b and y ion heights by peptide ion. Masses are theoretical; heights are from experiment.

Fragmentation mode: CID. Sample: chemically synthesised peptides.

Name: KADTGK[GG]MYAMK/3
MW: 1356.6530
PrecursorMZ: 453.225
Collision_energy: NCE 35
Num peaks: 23
147.113 140 y1
175.099 20 y3(2+)
200.139 30 b2
256.630 30 y4(2+)
278.153 230 y2
315.166 390 b3
322.151 70 y5(2+)
349.190 819 y3
358.190 629 b6(2+)
423.711 440 b7(2+)
443.220 400 y6(2+)
471.730 110 y7(2+)
473.235 210 b5
505.242 130 b8(2+)
512.254 919 y4
522.254 789 y8(2+)
540.761 280 b9(2+)
579.768 150 y9(2+)
606.281 500 b10(2+)
615.286 300 y10(2+)
643.294 999 y5
715.373 110 b6
846.414 40 b7

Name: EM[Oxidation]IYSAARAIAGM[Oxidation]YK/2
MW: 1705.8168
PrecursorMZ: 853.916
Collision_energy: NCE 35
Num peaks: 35
277.085 50 b2
310.176 360 y2
390.169 200 b3
457.212 130 y3
469.724 40 b8(2+)
505.242 40 b9(2+)
514.233 669 y4
534.287 70 y10(2+)
553.233 30 b4
577.803 270 y11(2+)
585.270 929 y5
597.303 90 b11(2+)
625.814 70 b12(2+)
640.265 240 b5
659.335 490 y12(2+)
698.354 250 y6
699.331 190 b13(2+)
711.302 60 b6
715.877 519 y13(2+)
769.391 330 y7
780.863 999 b14(2+)
782.339 360 b7
925.492 190 y8
938.440 200 b8
996.530 150 y9
1009.477 180 b9
1067.567 240 y10
1122.561 969 b10
1154.599 330 y11
1193.598 899 b11
1250.620 170 b12
1317.662 290 y12
1397.655 190 b13
1430.746 130 y13
1560.719 130 b14

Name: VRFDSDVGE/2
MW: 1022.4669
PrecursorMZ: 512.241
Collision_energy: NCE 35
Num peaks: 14
148.060 37 y1
205.082 350 y2
256.177 25 b2
304.150 62 y3
360.669 75 b6(2+)
410.203 25 b7(2+)
419.177 25 y4
438.714 112 b8(2+)
518.272 37 b4
605.304 37 b5
720.331 150 b6
768.305 50 y7
819.400 999 b7
876.421 375 b8

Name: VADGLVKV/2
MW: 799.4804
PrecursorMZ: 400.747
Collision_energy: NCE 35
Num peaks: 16
118.086 60 y1
171.113 330 b2
246.181 180 y2
286.140 110 b3
315.695 20 y6(2+)
342.208 330 b7(2+)
343.161 30 b4
345.250 150 y3
351.213 20 y7(2+)
456.245 130 b5
458.334 40 y4
515.355 130 y5
555.314 390 b6
630.382 999 y6
683.409 490 b7
701.419 180 y7

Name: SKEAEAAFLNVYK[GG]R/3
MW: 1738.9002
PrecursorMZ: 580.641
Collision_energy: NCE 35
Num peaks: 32
175.119 160 y1
216.134 110 b2
290.664 110 y3(2+)
340.198 120 y4(2+)
344.169 40 b7(2+)
345.177 70 b3
397.219 250 y5(2+)
416.214 100 b4
417.257 529 y2
453.761 370 y6(2+)
474.245 320 b9(2+)
527.296 230 y7(2+)
531.267 370 b10(2+)
545.257 589 b5
562.814 529 y8(2+)
580.320 10 y3
598.333 120 y9(2+)
616.294 220 b6
662.333 90 b12(2+)
679.389 549 y4
687.331 390 b7
698.373 160 y11(2+)
762.894 360 y12(2+)
783.402 320 b13(2+)
793.432 999 y5
826.941 20 y13(2+)
834.399 709 b8
906.516 140 y6
947.483 310 b9
1053.584 30 y7
1061.526 230 b10
1160.595 60 b11

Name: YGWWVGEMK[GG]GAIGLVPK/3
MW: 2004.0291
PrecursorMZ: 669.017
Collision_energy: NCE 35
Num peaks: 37
221.092 50 b2
244.166 280 y2
313.715 20 y6(2+)
343.234 100 y3
377.745 10 y8(2+)
407.171 260 b3
456.318 50 y4
498.814 290 y9(2+)
513.340 410 y5
564.334 460 y10(2+)
593.251 280 b4
626.424 529 y6
628.855 100 y11(2+)
654.795 80 b10(2+)
657.366 999 y12(2+)
690.314 40 b11(2+)
692.319 320 b5
697.461 150 y7
706.900 719 y13(2+)
746.856 60 b12(2+)
749.341 70 b6
754.482 729 y8
775.366 30 b13(2+)
799.940 589 y14(2+)
831.909 40 b14(2+)
878.383 190 b7
881.443 120 b15(2+)
892.979 290 y15(2+)
921.490 290 y16(2+)
929.969 30 b16(2+)
996.620 30 y9
1009.424 110 b8
1127.661 10 y10
1251.562 10 b9
1256.703 10 y11
1313.725 10 y12
1379.620 10 b11

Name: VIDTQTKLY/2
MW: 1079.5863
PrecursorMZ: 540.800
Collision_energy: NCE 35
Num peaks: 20
182.081 400 y1
213.160 200 b2
295.165 230 y2
328.187 70 b3
377.211 10 y6(2+)
393.721 30 b7(2+)
423.260 80 y3
429.234 60 b4
434.724 10 y7(2+)
450.263 300 b8(2+)
491.266 20 y8(2+)
524.308 170 y4
557.293 70 b5
652.366 80 y5
658.341 70 b6
753.414 120 y6
786.436 380 b7
868.441 669 y7
899.520 999 b8
981.525 20 y8

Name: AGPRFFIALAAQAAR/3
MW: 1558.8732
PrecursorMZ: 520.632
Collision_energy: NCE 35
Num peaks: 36
159.100 20 y3(2+)
175.119 130 y1
223.130 20 y4(2+)
226.119 10 b3
246.156 340 y2
258.648 40 y5(2+)
294.167 110 y6(2+)
317.193 330 y3
338.682 10 b6(2+)
350.709 180 y7(2+)
382.220 30 b4
386.227 110 y8(2+)
395.224 100 b7(2+)
430.742 579 b8(2+)
442.769 120 y9(2+)
445.252 649 y4
487.285 999 b9(2+)
516.289 519 y5
529.288 30 b5
558.322 699 b11(2+)
587.326 719 y6
589.838 50 y11(2+)
622.351 240 b12(2+)
657.870 949 b13(2+)
667.888 60 y12(2+)
676.357 40 b6
693.388 410 b14(2+)
700.410 180 y7
716.415 40 y13(2+)
744.925 10 y14(2+)
771.447 70 y8
789.441 100 b7
860.478 280 b8
973.562 80 b9
1044.599 20 b10
1115.636 10 b11

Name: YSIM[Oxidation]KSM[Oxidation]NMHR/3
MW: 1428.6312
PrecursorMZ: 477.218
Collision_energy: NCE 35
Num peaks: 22
175.119 40 y1
251.103 140 b2
312.178 30 y2
352.652 20 y5(2+)
363.678 20 b6(2+)
396.168 40 y6(2+)
437.196 10 b7(2+)
443.218 10 y3
460.215 140 y7(2+)
494.217 10 b8(2+)
511.222 20 b4
533.733 360 y8(2+)
557.261 20 y4
559.738 40 b9(2+)
590.275 999 y9(2+)
628.267 50 b10(2+)
633.791 799 y10(2+)
639.317 110 b5
704.297 20 y5
726.349 10 b6
791.329 20 y6
919.424 10 y7

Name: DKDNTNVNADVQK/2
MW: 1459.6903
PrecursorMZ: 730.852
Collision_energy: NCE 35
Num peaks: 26
244.129 53 b2
275.171 105 y2
359.156 184 b3
374.240 394 y3
387.211 26 y7(2+)
473.199 53 b4
489.267 184 y4
544.236 131 b10(2+)
560.304 210 y5
574.247 53 b5
593.770 53 b11(2+)
657.800 131 b12(2+)
673.339 894 y12(2+)
674.347 999 y6
688.290 105 b6
773.415 368 y7
787.358 237 b7
887.458 421 y8
901.401 131 b8
972.438 210 b9
988.506 237 y9
1087.465 631 b10
1102.549 342 y10
1186.533 315 b11
1217.576 473 y11
1314.592 158 b12

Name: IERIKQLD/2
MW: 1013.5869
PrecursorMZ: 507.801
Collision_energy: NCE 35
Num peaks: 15
243.134 60 b2
247.129 110 y2
320.711 40 b5(2+)
375.187 170 y3
384.740 230 b6(2+)
386.737 140 y6(2+)
399.235 170 b3
441.282 999 b7(2+)
451.259 80 y7(2+)
512.319 40 b4
616.366 50 y5
640.414 450 b5
768.473 270 b6
772.468 70 y6
901.510 30 y7